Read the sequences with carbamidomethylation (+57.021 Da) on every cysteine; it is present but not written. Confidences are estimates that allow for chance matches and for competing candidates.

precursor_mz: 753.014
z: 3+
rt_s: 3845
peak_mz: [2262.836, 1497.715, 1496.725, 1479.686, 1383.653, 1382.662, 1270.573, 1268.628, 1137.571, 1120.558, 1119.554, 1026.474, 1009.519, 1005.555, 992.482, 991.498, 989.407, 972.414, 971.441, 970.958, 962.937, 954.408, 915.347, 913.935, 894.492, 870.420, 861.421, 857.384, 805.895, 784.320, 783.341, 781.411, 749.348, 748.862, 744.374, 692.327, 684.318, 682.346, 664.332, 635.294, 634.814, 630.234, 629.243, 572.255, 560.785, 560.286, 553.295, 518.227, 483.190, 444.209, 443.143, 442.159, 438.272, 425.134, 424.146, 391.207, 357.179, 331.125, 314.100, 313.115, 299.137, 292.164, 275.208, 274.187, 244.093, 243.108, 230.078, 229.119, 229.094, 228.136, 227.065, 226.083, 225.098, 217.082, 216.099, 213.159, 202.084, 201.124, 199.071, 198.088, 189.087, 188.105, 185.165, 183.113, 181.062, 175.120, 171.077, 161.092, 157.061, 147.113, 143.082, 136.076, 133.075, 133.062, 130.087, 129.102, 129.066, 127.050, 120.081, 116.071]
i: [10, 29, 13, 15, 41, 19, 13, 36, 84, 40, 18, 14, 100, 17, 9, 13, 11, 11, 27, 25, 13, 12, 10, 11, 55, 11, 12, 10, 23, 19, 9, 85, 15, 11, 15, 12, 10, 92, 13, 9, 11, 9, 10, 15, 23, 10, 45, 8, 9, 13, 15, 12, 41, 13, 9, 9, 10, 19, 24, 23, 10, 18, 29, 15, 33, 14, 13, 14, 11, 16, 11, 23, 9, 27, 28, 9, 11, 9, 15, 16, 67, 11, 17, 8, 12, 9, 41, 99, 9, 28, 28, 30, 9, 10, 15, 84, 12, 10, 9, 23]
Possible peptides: {"TSQNSELNN(deam)MQDLVEDYKK": 0.90, "TSQNSELN(deam)NMQDLVEDYKK": 0.10}
Modifications: deamidation on N9 | Monoisotopic mass: 2256.0216 Da | Bond coverage: 17 of 18 | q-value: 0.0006 | Source protein: Keratin, type II cytoskeletal 2 epidermal (KRT2, P35908) | Species: Homo sapiens | Residues the ladder does not order: T1-S2
Fragment matches, taking the likeliest candidate: 129.10 [y1-H2O]; 130.09 [y1-NH3]; 136.08 [immonium Y]; 147.11 [y1]; 161.09 [a2]; 171.08 [b2-H2O]; 185.17 [internal LV-CO]; 188.11 [internal SQ-CO]; 189.09 [b2]; 198.09 [internal SQ-H2O]; 199.07 [internal SE-H2O]; 201.12 [internal DL-CO]; 202.08 [internal NS]; 213.16 [internal LV]; 216.10 [internal SQ]; 217.08 [internal SE]; 228.14 [internal LN]; 229.12 [internal DL]; 230.08 [internal NN(deam)]; 243.11 [internal QN]; 244.09 [internal QD]; 275.21 [y2]; 292.16 [internal YK]; 299.14 [b3-H2O]; 313.12 [internal NSE-H2O]; 331.13 [internal NSE]; 357.18 [internal ELN]; 391.21 [y6 2+]; 438.27 [y3]; 444.21 [internal NSEL]; 518.23 [b5]; 553.30 [y4]; 560.29 [y9-H2O 2+]; 560.79 [y9-NH3 2+]; 629.24 [b6-H2O]; 630.23 [b6-NH3]; 634.81 [y10 2+]; 664.33 [y5-H2O]; 682.35 [y5]; 692.33 [y11 2+]; 749.35 [y12 2+]; 781.41 [y6]; 805.90 [y13 2+]; 861.42 [y14-H2O 2+]; 870.42 [y14 2+]; 894.49 [y7]; 913.94 [y15 2+]; 970.96 [y16 2+]; 989.41 [b9]; 991.50 [y8-H2O]; 992.48 [y8-NH3]; 1009.52 [y8]; 1026.47 [y17-NH3 2+]; 1119.55 [y9-H2O]; 1120.56 [y9-NH3]; 1137.57 [y9]; 1268.63 [y10]; 1383.65 [y11]; 1479.69 [y12-H2O]; 1497.72 [y12]

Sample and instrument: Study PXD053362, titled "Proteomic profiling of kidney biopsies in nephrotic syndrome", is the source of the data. The biological source of the sample is Homo sapiens. Sample conditions: material: laser-microdissected kidney biopsy tissue (FFPE); clinical group: idiopathic nephrotic syndrome. For digestion, trypsin was used. Setup: Orbitrap Exploris 480, HCD.